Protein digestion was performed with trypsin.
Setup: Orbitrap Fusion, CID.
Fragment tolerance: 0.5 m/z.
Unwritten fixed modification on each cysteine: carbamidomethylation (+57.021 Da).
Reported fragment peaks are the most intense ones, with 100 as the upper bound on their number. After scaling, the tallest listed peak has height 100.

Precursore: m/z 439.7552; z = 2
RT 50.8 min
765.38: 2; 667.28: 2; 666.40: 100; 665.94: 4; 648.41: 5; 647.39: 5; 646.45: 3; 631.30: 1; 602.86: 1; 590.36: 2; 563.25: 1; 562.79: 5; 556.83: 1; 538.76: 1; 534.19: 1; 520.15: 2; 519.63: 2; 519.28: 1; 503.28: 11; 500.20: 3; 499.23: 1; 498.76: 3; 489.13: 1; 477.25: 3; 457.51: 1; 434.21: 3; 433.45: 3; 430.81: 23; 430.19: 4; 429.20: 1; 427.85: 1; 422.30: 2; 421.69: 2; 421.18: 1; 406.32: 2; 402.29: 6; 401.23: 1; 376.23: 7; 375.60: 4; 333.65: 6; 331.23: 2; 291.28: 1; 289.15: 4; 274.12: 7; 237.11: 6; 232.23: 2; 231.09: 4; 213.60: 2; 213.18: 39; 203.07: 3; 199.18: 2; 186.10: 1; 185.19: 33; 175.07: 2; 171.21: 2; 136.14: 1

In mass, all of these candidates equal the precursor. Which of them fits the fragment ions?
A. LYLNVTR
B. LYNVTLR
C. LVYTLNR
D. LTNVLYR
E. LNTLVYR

Option C: LVYTLNR.

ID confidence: very high, 99%
Marked peaks: 289.15 = y(2); 402.29 = y(3); 503.28 = y(4); 666.40 = y(5); 333.65 = y(5) 2+; 765.38 = y(6); 213.18 = b(2); 376.23 = b(3); 477.25 = b(4); 590.36 = b(5); 185.19 = a(2); 430.81 = precursor-H2O 2+; 667.28 = y(5) iso1